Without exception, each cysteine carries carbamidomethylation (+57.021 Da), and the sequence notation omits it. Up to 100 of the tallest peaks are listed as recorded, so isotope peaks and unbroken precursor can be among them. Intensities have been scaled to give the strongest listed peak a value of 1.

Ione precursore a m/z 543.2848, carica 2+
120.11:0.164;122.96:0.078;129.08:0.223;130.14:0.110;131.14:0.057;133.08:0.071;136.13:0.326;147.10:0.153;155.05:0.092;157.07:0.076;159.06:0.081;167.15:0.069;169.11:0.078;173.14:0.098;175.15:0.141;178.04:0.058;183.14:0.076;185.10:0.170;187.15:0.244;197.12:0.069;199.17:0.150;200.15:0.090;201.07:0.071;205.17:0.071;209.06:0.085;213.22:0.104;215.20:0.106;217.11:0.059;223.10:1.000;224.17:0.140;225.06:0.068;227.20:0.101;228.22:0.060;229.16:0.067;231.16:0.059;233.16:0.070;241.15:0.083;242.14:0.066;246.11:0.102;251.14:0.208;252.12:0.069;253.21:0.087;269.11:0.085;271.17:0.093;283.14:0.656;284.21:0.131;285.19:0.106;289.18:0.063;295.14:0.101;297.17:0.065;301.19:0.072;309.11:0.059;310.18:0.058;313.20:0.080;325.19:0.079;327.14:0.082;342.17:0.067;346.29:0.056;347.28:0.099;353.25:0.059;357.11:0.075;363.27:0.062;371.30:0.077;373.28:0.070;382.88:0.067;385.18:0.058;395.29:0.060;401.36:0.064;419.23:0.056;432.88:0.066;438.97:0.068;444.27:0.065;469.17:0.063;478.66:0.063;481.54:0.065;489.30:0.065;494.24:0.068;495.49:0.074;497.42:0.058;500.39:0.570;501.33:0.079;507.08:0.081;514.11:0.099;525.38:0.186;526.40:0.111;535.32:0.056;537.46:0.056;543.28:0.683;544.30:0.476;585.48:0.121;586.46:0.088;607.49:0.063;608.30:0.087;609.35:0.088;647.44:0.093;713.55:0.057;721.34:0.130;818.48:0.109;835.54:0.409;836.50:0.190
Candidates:
* SYNLNFTVK: firm, 99%
PTMs: none | Mass error: -0.2 ppm | Matched intensity: 27% | Bonds covered: 6 of 8 | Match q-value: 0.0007 | From protein: Exoribonuclease 2 (rnb, P57354) | Location: 434-442 | Residues whose order the peaks leave open: S1-Y2, N3-L4
Fragment annotation: 147.10 y1; 246.11 y2; 347.28 y3; 494.24 y4; 608.30 y5; 835.54 y7; 251.14 b2; 129.08 y1-18; 229.16 y2-17; 818.48 y7-17; 233.16 b2-18; 223.10 a2; 721.34 y6 or b6-18; 120.11 Imm-F; 136.13 Imm-Y; 836.50 y7+i

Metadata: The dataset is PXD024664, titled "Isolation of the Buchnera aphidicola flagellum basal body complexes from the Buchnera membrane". The biological material was derived from Buchnera aphidicola str. APS (Acyrthosiphon pisum). The sample: strain: APS (symbiont of Acyrthosiphon pisum); material: Buchnera cells isolated from pea aphids; host: Acyrthosiphon pisum line LSR1, 4th instar. The digesting enzyme was trypsin. Instrument = Orbitrap Fusion. Fragment masses are of low resolution, good to about 0.5 m/z.